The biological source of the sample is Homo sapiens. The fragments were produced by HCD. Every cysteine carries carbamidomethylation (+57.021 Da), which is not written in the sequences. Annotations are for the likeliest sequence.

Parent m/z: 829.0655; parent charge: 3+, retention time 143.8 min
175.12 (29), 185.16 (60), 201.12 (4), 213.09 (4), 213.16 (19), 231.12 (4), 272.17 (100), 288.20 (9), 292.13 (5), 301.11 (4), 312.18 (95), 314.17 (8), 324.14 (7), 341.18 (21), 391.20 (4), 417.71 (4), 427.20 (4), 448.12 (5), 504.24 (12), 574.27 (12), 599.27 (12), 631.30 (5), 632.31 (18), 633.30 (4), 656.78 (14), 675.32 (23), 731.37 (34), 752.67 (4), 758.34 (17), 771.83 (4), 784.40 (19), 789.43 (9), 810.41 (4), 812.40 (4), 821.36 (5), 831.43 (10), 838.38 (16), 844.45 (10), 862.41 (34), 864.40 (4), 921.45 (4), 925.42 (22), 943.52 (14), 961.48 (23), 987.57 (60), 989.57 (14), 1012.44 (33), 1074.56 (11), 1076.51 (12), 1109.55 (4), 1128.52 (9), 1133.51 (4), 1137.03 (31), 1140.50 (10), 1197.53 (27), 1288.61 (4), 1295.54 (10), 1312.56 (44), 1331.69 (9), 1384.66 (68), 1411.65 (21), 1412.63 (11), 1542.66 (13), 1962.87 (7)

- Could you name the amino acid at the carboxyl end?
  Arginine, written R.

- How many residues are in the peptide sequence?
  Its length is 21 residues.

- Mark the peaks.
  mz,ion
175.12,y1 +R
312.18,y2 +H
427.20,y3 +D
574.27,y4 +F
675.32,y5 +T
838.38,y6 +Y
925.42,y7 +S
1012.44,y8 +S
1140.50,y9 +Q
1197.53,y10 +G
599.27,y10²⁺
1312.56,y11 +N[+0.9840]
656.78,y11²⁺
1411.65,y12 +V
1542.66,y13 +M
771.83,y13²⁺
821.36,y14²⁺ +V
1137.03,y19²⁺
758.34,y19³⁺
213.16,b2 +VL
844.45,b7
943.52,b8 +V
1074.56,b9 +M
1295.54,y11-NH3
1128.52,y19-NH3²⁺
185.16,a2
213.09,int(PD)
231.12,int(VM)
292.13,int(YQ)
301.11,int(N[+0.9840]GQ)
341.18,int(PDK)
391.20,int(YQV)
504.24,int(PDKY)
731.37,int(PDKYQV)

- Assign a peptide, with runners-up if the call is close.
  VLPDKYQVMVN[+0.9840]GQSSYTFDHR, 0.99